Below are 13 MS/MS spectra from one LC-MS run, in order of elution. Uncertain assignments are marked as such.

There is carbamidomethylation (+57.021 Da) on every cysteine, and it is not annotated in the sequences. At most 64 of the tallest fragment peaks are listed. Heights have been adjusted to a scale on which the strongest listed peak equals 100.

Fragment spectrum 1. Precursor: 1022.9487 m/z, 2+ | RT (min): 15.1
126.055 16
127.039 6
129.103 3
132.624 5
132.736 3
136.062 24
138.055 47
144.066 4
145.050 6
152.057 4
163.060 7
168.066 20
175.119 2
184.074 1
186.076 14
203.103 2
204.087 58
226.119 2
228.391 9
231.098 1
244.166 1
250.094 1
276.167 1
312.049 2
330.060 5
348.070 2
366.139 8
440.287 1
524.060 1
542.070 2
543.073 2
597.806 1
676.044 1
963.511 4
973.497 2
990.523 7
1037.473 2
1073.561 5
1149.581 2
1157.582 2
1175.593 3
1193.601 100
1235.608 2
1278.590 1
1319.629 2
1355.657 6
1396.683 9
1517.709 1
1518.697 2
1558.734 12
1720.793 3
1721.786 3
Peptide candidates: {"TESALN[Glycan:HexNAc2Hex4]VTR": "90%"}
Matched intensity: 68%
Annotated peaks: 138.055: ox HexNAc fragment; 144.066: ox HexNAc fragment; 168.066: ox HexNAc-2H2O; 175.119: y1; 186.076: ox HexNAc-H2O; 203.103: a2; 204.087: ox HexNAc; 231.098: b2; 276.167: y2; 366.139: ox HexHexNAc; 990.523: Y0; 1193.601: Y1; 1396.683: Y2; 1558.734: Y3; 1720.793: Y4; 1721.786: Y4 13C

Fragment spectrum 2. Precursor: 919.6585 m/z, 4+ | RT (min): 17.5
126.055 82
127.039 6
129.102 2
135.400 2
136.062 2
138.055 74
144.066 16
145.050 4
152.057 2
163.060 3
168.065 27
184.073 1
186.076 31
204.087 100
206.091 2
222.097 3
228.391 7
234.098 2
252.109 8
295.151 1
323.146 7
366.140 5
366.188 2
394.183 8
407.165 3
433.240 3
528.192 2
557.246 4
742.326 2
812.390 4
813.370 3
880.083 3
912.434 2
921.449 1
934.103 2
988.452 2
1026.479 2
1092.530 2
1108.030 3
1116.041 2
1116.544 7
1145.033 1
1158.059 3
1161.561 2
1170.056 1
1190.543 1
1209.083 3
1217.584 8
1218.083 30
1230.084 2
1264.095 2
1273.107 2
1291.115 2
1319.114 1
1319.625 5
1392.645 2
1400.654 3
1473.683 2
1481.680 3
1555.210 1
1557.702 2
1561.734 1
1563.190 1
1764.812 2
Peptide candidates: {"GGHAAYGQAVNYHMVNKSQAK plus an N-glycan near 1445 Da; its composition is open": "90%"}
Annotated peaks: 129.102: y1-H2O; 138.055: ox HexNAc fragment; 144.066: ox HexNAc fragment; 168.065: ox HexNAc-2H2O; 186.076: ox HexNAc-H2O; 204.087: ox HexNAc; 234.098: b3-H2O; 252.109: b3; 295.151: a4; 323.146: b4; 366.140: ox HexHexNAc; 366.188: a5; 394.183: b5; 433.240: y4; 528.192: ox Hex2HexNAc; 557.246: b6; 742.326: b8; 813.370: b9; 912.434: b10; 1026.479: b11; 1116.041: Y0++; 1217.584: Y1++; 1319.114: Y2++

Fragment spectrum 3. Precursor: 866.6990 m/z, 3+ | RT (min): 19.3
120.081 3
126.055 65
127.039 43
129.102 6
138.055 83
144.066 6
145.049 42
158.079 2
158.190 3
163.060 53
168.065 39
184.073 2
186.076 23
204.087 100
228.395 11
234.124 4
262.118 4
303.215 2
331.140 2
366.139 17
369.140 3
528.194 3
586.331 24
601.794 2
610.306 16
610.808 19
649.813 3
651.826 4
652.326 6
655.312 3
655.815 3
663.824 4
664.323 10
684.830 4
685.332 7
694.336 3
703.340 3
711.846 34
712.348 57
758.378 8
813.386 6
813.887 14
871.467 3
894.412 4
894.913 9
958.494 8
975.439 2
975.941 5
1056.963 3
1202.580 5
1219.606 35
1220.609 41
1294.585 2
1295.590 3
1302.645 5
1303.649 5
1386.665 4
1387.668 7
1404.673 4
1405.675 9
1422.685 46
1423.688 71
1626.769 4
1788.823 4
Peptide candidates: {"N[Glycan:HexNAc2Hex6]FSIGDGPERK": "90%"}
Matched intensity: 65%
Annotated peaks: 120.081: imm(F); 129.102: y1-H2O; 138.055: ox HexNAc fragment; 144.066: ox HexNAc fragment; 168.065: ox HexNAc-2H2O; 186.076: ox HexNAc-H2O; 204.087: ox HexNAc; 234.124: a2; 262.118: b2; 303.215: y2; 331.140: b3-H2O; 366.139: ox HexHexNAc; 528.194: ox Hex2HexNAc; 586.331: y5; 610.306: Y0++; 610.808: Y0++ 13C; 711.846: Y1++; 712.348: Y1++ 13C; 758.378: y7; 813.386: Y2++; 871.467: y8; 894.412: Y3++; 958.494: y9; 975.439: Y4++; 1219.606: Y0; 1220.609: Y0 13C; 1422.685: Y1; 1423.688: Y1 13C

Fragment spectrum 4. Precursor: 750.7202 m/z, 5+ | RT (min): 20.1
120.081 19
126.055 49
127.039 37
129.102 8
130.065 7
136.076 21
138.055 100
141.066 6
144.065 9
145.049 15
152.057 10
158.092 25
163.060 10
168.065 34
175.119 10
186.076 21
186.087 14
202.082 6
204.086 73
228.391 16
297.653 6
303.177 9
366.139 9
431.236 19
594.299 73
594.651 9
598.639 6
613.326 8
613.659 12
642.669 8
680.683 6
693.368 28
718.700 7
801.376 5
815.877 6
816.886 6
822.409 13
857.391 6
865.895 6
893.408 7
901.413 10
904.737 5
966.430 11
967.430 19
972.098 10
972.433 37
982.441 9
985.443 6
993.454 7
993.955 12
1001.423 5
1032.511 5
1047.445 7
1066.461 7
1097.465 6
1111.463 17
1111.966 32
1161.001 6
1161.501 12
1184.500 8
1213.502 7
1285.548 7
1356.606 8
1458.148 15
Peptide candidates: unidentified

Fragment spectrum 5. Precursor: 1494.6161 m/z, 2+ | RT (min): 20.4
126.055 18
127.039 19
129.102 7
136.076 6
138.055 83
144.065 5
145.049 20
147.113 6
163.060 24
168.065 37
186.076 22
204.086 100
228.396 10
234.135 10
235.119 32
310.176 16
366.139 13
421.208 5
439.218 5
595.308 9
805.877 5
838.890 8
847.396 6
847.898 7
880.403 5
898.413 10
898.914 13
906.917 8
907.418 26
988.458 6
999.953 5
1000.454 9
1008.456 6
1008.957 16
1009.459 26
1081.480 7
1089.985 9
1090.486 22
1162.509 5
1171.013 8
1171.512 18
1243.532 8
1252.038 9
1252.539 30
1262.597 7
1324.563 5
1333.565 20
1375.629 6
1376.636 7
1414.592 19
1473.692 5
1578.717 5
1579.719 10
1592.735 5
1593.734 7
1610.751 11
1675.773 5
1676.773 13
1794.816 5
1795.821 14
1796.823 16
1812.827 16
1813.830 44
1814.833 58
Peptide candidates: {"HPN[Glycan:HexNAc2Hex6]SSVTYEGVEYK": "90%"}
Matched intensity: 40%
Annotated peaks: 129.102: y1-H2O; 136.076: imm(Y); 138.055: ox HexNAc fragment; 144.065: ox HexNAc fragment; 147.113: y1; 168.065: ox HexNAc-2H2O; 186.076: ox HexNAc-H2O; 204.086: ox HexNAc; 235.119: b2; 310.176: y2; 366.139: ox HexHexNAc; 421.208: y3-H2O; 439.218: y3; 595.308: y5; 906.917: Y1++; 988.458: y8; 1008.456: Y2++; 1375.629: y12; 1376.636: y12 13C; 1812.827: Y1

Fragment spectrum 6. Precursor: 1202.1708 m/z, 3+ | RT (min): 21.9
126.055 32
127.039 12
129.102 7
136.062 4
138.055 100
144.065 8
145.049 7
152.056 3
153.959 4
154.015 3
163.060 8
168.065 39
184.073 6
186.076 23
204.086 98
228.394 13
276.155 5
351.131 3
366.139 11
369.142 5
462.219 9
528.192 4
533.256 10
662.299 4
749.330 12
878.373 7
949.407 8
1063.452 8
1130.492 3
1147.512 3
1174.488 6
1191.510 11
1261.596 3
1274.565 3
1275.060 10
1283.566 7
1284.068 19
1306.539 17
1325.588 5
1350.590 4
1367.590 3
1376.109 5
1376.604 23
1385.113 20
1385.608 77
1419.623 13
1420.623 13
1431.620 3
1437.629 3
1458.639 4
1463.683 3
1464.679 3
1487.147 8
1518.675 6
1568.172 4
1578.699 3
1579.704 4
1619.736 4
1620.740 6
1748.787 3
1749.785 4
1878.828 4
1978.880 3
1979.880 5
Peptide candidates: {"ESENKTEETVIDQNAESEAGEEK, glycosylated (about 1038 Da of glycan, composition uncertain)": "90%"}
Annotated peaks: 129.102: y1-H2O; 138.055: ox HexNAc fragment; 144.065: ox HexNAc fragment; 168.065: ox HexNAc-2H2O; 186.076: ox HexNAc-H2O; 204.086: ox HexNAc; 276.155: y2; 366.139: ox HexHexNAc; 462.219: y4; 528.192: ox Hex2HexNAc; 533.256: y5; 662.299: y6; 749.330: y7; 878.373: y8; 949.407: y9; 1063.452: y10; 1130.492: b10-NH3; 1147.512: b10; 1174.488: y11-NH3; 1191.510: y11; 1283.566: Y0++; 1284.068: Y0++ 13C; 1306.539: y12; 1385.113: Y1++; 1419.623: y13; 1420.623: y13 13C; 1619.736: y15; 1620.740: y15 13C; 1748.787: y16; 1749.785: y16 13C; 1978.880: y18; 1979.880: y18 13C

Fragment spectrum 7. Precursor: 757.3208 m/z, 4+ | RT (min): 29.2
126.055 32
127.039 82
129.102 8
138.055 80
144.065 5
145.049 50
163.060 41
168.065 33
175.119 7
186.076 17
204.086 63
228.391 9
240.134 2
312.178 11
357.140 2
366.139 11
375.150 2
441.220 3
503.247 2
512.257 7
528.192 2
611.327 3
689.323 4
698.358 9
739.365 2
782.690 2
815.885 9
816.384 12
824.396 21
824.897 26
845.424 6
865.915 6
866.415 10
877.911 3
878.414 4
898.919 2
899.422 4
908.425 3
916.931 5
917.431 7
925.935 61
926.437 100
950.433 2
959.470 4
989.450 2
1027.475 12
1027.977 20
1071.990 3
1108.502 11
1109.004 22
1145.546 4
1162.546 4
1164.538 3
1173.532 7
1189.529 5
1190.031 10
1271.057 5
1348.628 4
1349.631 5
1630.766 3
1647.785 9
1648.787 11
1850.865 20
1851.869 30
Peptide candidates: {"TGSEKWN[Glycan:HexNAc2Hex6]FSVAEHR": "90%"}
Matched intensity: 66%
Annotated peaks: 138.055: ox HexNAc fragment; 144.065: ox HexNAc fragment; 168.065: ox HexNAc-2H2O; 175.119: y1; 186.076: ox HexNAc-H2O; 204.086: ox HexNAc; 312.178: y2; 357.140: b4-H2O; 366.139: ox HexHexNAc; 375.150: b4; 441.220: y3; 503.247: b5; 512.257: y4; 528.192: ox Hex2HexNAc; 611.327: y5; 689.323: b6; 698.358: y6; 824.396: Y0++; 824.897: Y0++ 13C; 845.424: y7; 925.935: Y1++; 926.437: Y1++ 13C; 950.433: b8; 959.470: y8; 1027.475: Y2++; 1027.977: Y2++ 13C; 1108.502: Y3++; 1109.004: Y3++ 13C; 1145.546: y9; 1189.529: Y4++; 1190.031: Y4++ 13C; 1647.785: Y0; 1648.787: Y0 13C; 1850.865: Y1; 1851.869: Y1 13C

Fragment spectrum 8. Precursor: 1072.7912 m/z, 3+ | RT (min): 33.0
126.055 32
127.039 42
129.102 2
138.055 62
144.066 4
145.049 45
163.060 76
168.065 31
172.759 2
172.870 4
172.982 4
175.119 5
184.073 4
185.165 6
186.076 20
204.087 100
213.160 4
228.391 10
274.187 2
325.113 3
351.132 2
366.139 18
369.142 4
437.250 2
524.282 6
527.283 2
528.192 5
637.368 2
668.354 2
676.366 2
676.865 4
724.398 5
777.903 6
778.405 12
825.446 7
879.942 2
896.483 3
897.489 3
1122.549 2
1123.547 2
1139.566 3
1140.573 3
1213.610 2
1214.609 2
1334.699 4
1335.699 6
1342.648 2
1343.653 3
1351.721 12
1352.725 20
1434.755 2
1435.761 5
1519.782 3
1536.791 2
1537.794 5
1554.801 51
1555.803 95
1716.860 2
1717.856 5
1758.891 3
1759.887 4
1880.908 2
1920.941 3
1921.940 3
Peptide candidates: {"LVEN[Glycan:HexNAc2Hex9]ATSLSYVR": "90%"}
Matched intensity: 62%
Protein: Lysosome-associated membrane glycoprotein 5 (LOC118273223, A0A9R0DA81)
Species: Spodoptera frugiperda
Annotated peaks: 138.055: ox HexNAc fragment; 144.066: ox HexNAc fragment; 168.065: ox HexNAc-2H2O; 175.119: y1; 185.165: a2; 186.076: ox HexNAc-H2O; 204.087: ox HexNAc; 213.160: b2; 274.187: y2; 366.139: ox HexHexNAc; 437.250: y3; 524.282: y4; 527.283: b5; 528.192: ox Hex2HexNAc; 637.368: y5; 676.366: Y0++; 676.865: Y0++ 13C; 724.398: y6; 777.903: Y1++; 825.446: y7; 896.483: y8; 897.489: y8 13C; 1122.549: y10-NH3; 1123.547: y10-NH3 13C; 1139.566: y10; 1140.573: y10 13C; 1351.721: Y0; 1352.725: Y0 13C; 1554.801: Y1; 1555.803: Y1 13C

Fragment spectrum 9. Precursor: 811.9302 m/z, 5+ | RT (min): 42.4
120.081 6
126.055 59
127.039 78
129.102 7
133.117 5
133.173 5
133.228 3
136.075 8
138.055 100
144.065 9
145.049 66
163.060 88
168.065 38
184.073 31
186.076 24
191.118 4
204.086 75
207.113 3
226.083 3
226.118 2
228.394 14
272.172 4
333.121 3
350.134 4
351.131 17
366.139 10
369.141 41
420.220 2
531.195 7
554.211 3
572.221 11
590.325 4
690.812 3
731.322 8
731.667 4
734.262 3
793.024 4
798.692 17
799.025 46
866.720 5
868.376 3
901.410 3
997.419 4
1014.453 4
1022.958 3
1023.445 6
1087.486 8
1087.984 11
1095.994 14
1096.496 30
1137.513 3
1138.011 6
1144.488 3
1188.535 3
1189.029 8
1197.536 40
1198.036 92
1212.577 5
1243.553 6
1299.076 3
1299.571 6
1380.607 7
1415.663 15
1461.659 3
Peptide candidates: {"YADMLHHEFVHTMNGFN[Glycan:HexNAc2Hex9]K": "90%"}
Matched intensity: 51%
Annotated peaks: 120.081: imm(F); 129.102: y1-H2O; 136.075: imm(Y); 138.055: ox HexNAc fragment; 144.065: ox HexNAc fragment; 168.065: ox HexNAc-2H2O; 186.076: ox HexNAc-H2O; 204.086: ox HexNAc; 207.113: a2; 350.134: b3; 366.139: ox HexHexNAc; 690.812: b11++; 731.322: b6; 798.692: Y1+++; 799.025: Y1+++ 13C; 868.376: b7; 997.419: b8; 1014.453: y17++; 1095.994: Y0++; 1096.496: Y0++ 13C; 1144.488: b9; 1197.536: Y1++; 1198.036: Y1++ 13C; 1243.553: b10; 1299.076: Y2++; 1299.571: Y2++ 13C; 1380.607: b11

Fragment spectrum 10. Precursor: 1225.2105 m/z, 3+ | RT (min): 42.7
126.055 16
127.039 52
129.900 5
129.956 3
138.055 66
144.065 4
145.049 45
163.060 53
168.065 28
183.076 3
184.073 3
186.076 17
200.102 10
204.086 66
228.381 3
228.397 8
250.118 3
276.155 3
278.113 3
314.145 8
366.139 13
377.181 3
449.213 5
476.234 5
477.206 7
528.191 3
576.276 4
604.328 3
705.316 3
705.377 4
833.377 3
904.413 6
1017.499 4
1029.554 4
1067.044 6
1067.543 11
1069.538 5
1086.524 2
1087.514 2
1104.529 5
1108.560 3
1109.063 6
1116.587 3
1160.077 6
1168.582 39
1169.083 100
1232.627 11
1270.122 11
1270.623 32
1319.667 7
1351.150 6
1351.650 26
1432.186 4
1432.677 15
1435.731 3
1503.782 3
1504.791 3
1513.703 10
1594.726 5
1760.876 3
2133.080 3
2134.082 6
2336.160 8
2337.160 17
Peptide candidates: {"AQNYVEQALSPN[Glycan:HexNAc2Hex7]LTKAEEK": "90%"}
Matched intensity: 60%
Annotated peaks: 138.055: ox HexNAc fragment; 144.065: ox HexNAc fragment; 168.065: ox HexNAc-2H2O; 183.076: b2-NH3; 186.076: ox HexNAc-H2O; 200.102: b2; 204.086: ox HexNAc; 250.118: internal NY-CO; 276.155: y2; 278.113: internal NY; 314.145: b3; 366.139: ox HexHexNAc; 377.181: internal NYV; 449.213: a4; 476.234: y4; 477.206: b4; 528.191: ox Hex2HexNAc; 576.276: b5; 604.328: y5; 705.316: b6; 705.377: y6; 833.377: b7; 904.413: b8; 1017.499: b9; 1029.554: y9; 1067.044: Y0++; 1067.543: Y0++ 13C; 1086.524: b10-H2O; 1104.529: b10; 1116.587: y10; 1168.582: Y1++; 1169.083: Y1++ 13C; 1270.122: Y2++; 1351.150: Y3++; 2133.080: Y0; 2134.082: Y0 13C; 2336.160: Y1; 2337.160: Y1 13C

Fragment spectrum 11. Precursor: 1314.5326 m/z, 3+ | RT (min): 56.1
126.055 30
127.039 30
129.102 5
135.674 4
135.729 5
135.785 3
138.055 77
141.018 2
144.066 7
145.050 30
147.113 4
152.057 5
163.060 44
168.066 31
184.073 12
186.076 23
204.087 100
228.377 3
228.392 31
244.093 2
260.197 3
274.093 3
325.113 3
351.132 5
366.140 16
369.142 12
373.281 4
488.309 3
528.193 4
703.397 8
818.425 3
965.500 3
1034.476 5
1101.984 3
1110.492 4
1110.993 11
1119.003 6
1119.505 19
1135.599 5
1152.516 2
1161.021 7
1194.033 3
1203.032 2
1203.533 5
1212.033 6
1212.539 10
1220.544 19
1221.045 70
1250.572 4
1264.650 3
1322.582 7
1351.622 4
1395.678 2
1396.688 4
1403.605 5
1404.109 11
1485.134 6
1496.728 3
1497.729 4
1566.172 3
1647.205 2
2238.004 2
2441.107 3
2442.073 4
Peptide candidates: {"GNGTNCHTMEGLFDSQDLLK carrying about 1703 Da of N-glycan of unsettled composition, taking the precursor as the M+2 isotope peak": "90%"}
Annotated peaks: 129.102: y1-H2O; 138.055: ox HexNAc fragment; 144.066: ox HexNAc fragment; 147.113: y1; 168.066: ox HexNAc-2H2O; 186.076: ox HexNAc-H2O; 204.087: ox HexNAc; 244.093: internal QD; 260.197: y2; 366.140: ox HexHexNAc; 373.281: y3; 488.309: y4; 528.193: ox Hex2HexNAc; 703.397: y6; 818.425: y7; 965.500: y8; 1119.003: Y0++; 1135.599: y10; 1220.544: Y1++; 1264.650: y11; 1395.678: y12; 1396.688: y12 13C; 1496.728: y13; 1497.729: y13 13C

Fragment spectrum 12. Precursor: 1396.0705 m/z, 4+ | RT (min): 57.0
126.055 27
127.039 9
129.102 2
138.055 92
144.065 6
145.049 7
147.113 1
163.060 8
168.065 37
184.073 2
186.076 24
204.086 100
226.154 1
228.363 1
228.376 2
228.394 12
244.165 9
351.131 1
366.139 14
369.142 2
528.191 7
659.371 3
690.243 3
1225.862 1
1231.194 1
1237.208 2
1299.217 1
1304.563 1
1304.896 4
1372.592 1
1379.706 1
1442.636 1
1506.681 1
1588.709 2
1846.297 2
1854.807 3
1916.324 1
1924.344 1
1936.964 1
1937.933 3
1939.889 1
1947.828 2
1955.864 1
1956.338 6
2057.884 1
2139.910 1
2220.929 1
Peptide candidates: none found

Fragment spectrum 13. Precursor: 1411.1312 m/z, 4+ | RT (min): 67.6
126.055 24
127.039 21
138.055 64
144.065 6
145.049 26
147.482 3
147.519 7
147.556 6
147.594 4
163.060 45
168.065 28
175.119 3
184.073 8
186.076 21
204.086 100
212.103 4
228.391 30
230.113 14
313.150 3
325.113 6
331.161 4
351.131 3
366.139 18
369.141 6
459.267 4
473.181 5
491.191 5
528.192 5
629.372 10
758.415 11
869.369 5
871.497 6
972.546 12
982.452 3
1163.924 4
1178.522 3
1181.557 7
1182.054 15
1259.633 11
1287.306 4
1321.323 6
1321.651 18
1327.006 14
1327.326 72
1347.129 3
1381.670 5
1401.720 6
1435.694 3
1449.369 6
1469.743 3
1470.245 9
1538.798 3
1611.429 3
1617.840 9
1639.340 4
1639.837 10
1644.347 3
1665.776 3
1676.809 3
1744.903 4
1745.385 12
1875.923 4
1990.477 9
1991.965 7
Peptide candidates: no confident match

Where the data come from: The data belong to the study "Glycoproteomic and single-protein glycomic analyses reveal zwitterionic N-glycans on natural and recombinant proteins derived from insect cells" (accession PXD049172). Organisms in this study: Spodoptera frugiperda and Trichoplusia ni. Qualitative glycoproteomic survey of the native N-glycoproteome of insect cell lines used for recombinant protein production, looking for non-human glycan features such as phosphorylcholine and glucuronic acid. Whole-cell tryptic digests were enriched for glycopeptides by ion-pairing HILIC, and individual fractions were analysed by LC-MS/MS. These runs are fractions of a single pooled Sf9 sample. Conditions of this sample: strain: Sf9; material: whole cell lysate; medium: IPL-41 medium without additives; time: 4 days; extract: tryptic glycopeptides, IP-HILIC enriched; fraction: IP-HILIC fraction 35. The peptides come from proteins digested with trypsin. The mass spectrometer used for acquisition was Orbitrap Exploris 480.